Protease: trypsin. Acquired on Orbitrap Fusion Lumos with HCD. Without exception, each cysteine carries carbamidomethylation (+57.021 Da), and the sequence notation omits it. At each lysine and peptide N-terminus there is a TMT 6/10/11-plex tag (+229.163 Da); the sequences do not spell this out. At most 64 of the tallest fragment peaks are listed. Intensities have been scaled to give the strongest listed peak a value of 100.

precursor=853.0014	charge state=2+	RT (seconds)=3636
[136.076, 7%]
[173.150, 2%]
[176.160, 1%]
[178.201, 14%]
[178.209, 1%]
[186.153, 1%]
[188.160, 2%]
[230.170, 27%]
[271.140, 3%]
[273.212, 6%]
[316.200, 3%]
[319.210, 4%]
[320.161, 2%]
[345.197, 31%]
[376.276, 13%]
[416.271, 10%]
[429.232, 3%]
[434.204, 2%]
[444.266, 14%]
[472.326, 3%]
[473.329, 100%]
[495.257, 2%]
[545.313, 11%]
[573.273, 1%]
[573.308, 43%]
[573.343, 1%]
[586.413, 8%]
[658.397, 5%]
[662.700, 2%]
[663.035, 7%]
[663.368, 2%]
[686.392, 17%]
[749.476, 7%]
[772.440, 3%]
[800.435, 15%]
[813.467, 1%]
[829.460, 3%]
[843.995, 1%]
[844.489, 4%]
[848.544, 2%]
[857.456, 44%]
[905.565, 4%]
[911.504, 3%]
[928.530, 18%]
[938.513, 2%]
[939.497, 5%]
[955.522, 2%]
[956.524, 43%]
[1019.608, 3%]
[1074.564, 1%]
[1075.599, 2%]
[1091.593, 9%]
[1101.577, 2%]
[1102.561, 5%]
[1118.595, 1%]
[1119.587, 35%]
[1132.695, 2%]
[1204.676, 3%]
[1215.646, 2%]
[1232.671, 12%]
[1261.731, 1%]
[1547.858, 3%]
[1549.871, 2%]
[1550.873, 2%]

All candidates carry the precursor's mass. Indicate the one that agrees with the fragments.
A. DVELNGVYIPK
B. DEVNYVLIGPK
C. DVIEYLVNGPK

Answer: A

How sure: very high, 99%
Assignments:
136.076 → imm Y
230.170 → tag ion
271.140 → NGV internal
320.161 → GVY internal
345.197 → b1
376.276 → y1
416.271 → a2
434.204 → NGVY internal
444.266 → b2
473.329 → y2
545.313 → a3
573.308 → b3
586.413 → y3
658.397 → a4
686.392 → b4
749.476 → y4
772.440 → a5
800.435 → b5
829.460 → a6
843.995 → parent-H2O 2+
844.489 → parent-NH3 2+
848.544 → y5
857.456 → b6
905.565 → y6
928.530 → a7
938.513 → b7-H2O
939.497 → b7-NH3
956.524 → b7
1019.608 → y7
1091.593 → a8
1101.577 → b8-H2O
1102.561 → b8-NH3
1119.587 → b8
1132.695 → y8
1204.676 → a9
1215.646 → b9-NH3
1232.671 → b9
1261.731 → y9